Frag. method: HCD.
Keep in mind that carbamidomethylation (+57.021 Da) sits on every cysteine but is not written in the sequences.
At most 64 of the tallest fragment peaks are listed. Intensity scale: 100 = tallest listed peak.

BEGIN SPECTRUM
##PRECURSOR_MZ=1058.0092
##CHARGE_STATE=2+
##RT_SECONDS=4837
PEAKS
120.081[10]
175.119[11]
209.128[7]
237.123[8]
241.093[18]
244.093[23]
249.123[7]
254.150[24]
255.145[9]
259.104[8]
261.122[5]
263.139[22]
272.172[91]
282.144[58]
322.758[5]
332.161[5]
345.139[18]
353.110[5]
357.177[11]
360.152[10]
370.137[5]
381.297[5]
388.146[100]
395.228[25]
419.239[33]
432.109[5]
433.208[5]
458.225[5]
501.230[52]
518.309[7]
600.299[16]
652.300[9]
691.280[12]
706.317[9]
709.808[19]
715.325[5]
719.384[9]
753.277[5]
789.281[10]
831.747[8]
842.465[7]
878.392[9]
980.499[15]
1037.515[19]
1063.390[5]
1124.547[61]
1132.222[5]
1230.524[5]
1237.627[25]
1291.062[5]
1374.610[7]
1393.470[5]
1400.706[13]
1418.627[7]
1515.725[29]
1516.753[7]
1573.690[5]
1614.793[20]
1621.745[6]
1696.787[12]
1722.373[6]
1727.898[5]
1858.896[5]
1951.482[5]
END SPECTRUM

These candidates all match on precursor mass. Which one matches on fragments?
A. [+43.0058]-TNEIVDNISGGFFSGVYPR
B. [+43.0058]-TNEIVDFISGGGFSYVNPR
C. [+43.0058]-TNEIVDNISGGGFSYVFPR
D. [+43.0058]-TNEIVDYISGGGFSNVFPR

Answer: D
Compare the matched b and y ions: 11 for A, 11 for B, 14 for C and 19 for D.

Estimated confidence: 99%
Ion assignments:
- imm F, 120.08
- y1+, 175.12
- b2-H2O+, 241.09
- internal NE, 244.09
- y2-NH3+, 255.15
- b2+, 259.10
- y2+, 272.17
- internal NEI, 357.18
- a3+, 360.15
- b3-H2O+, 370.14
- b3+, 388.15
- y3+, 419.24
- b4+, 501.23
- y4+, 518.31
- b5+, 600.30
- b6+, 715.33
- y6+, 719.38
- b7+, 878.39
- y9+, 980.50
- y10+, 1037.52
- y11+, 1124.55
- y12+, 1237.63
- y13+, 1400.71
- y14+, 1515.73
- y15+, 1614.79
- b16+, 1696.79